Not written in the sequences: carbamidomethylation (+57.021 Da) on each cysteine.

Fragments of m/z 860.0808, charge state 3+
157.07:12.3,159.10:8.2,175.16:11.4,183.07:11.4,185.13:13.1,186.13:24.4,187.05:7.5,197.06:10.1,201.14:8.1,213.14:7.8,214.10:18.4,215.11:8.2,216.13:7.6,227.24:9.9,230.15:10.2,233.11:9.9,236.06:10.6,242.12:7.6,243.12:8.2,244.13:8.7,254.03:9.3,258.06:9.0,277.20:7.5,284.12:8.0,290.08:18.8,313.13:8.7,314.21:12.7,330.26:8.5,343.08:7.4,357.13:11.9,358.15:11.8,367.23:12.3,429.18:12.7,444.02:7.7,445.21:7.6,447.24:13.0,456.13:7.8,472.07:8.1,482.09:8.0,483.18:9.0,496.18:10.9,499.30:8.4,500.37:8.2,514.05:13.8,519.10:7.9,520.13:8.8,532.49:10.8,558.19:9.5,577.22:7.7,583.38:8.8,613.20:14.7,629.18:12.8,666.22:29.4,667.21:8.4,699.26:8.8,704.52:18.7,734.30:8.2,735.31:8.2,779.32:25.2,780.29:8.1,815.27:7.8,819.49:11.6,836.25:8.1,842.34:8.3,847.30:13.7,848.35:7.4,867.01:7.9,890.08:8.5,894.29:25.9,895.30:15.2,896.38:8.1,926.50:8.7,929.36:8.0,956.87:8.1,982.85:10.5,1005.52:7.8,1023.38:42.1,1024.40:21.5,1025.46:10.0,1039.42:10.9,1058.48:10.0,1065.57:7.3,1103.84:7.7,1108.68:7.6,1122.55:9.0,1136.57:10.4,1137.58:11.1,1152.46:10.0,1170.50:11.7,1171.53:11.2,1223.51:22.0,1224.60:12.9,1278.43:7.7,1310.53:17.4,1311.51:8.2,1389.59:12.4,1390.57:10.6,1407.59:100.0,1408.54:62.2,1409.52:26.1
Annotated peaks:
m/z 1407.59: y12
m/z 1408.54: y12 13C
m/z 1023.38: y8
m/z 666.22: y5
m/z 894.29: y7
m/z 779.32: y6
m/z 186.13: a2
m/z 1223.51: y10
m/z 1024.40: y8 13C
m/z 290.08: y2
m/z 704.52: y12(2+)
m/z 214.10: b2
m/z 1310.53: y11
m/z 895.30: y7 13C
m/z 613.20: b6
m/z 1224.60: y10 13C
m/z 429.18: b4
m/z 157.07: y1-H2O
m/z 175.16: y1
m/z 197.06: b2-NH3
m/z 1058.48: b10
m/z 483.18: b5-NH3
m/z 926.50: y16(2+)
m/z 667.21: y5 13C
m/z 1311.51: y11 13C
m/z 956.87: b18(2+)
m/z 780.29: y6 13C
m/z 929.36: b9
m/z 867.01: y15-H2O(2+)
m/z 519.10: y4
m/z 1005.52: y8-H2O
m/z 577.22: b11-H2O(2+)
Possible sequences:
  NVNTALNTTQ(+0.98)IPSSIEDIFNDDR 70%
  NVNTALN(+0.98)TTQIPSSIEDIFNDDR 20%
  NVNTALNTTQIPSSIEDIFNDDR isolated at M+1 5%
Source protein: NEDD8-activating enzyme E1 regulatory subunit (NAE1, Q13564) | Position in protein: 271-293 | Organism: Homo sapiens | Measured neutral mass: 2577.221 Da

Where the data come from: Sampled organism(s): Homo sapiens. Recorded for this sample: material: skeletal muscle biopsy; clinical group: healthy (no neuromuscular disorder); extract: whole tissue protein lysate, tryptic digest. The digestion used trypsin. For these measurements the instrument was Orbitrap Fusion Lumos and fragmentation was done by HCD. Fragment tolerance: 0.5 m/z.